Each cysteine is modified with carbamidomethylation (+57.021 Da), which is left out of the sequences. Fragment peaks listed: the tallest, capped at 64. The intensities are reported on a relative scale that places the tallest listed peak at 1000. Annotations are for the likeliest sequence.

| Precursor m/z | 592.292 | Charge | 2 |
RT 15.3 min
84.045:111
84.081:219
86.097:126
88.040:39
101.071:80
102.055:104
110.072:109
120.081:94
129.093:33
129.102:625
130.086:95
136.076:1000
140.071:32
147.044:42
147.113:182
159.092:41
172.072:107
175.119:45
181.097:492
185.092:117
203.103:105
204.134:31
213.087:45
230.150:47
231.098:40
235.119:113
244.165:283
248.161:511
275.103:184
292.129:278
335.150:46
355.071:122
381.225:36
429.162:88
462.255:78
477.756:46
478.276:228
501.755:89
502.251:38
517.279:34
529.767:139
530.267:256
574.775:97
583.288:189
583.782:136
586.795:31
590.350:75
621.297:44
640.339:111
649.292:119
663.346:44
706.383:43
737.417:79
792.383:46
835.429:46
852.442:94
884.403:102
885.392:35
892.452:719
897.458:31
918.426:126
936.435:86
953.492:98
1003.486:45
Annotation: 147.113 (y1+ +K); 244.165 (y2+ +P); 381.225 (y3+ +H); 478.276 (y4+ +P); 706.383 (y6+ +DL); 835.429 (y7+ +E); 892.452 (y8+ +G); 292.129 (b2+ +YQ); 129.102 (y1-H2O+); 130.086 (y1-NH3+); 1003.486 (y9-NH3+); 501.755 (y9-H2O++); 502.251 (y9-NH3++); 275.103 (b2-NH3+); 583.288 (precursor-H2O++); 583.782 (precursor-NH3++); 235.119 (PH internal); 84.045 (imm E-H2O); 84.081 (imm K-NH3); 86.097 (imm L/I); 88.040 (imm D); 101.071 (imm Q); 102.055 (imm E); 110.072 (imm H); 136.076 (imm Y)
Leading candidate: YQGEDLPHPK (98%)
Modifications: none
Molecular formula: C53H78N14O17
Calculated monoisotopic mass: 1182.5669 Da
Explained intensity: 57%
Cleavages seen: 7 of 9
From protein: Atlastin-3 (ATL3, Q6DD88)
Protein positions: 332-341
Taxon: Homo sapiens
Order taken from the database: Y1-Q2, D5-L6

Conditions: In terms of species, the sample is from Homo sapiens. Conditions of this sample: run type: fraction series; strain: MHCC97H; material: cells; health: hepatocellular carcinoma; method: Q Exactive, data-dependent LC-MS/MS; fraction: fraction 18. For these spectra the fragmentation method was HCD.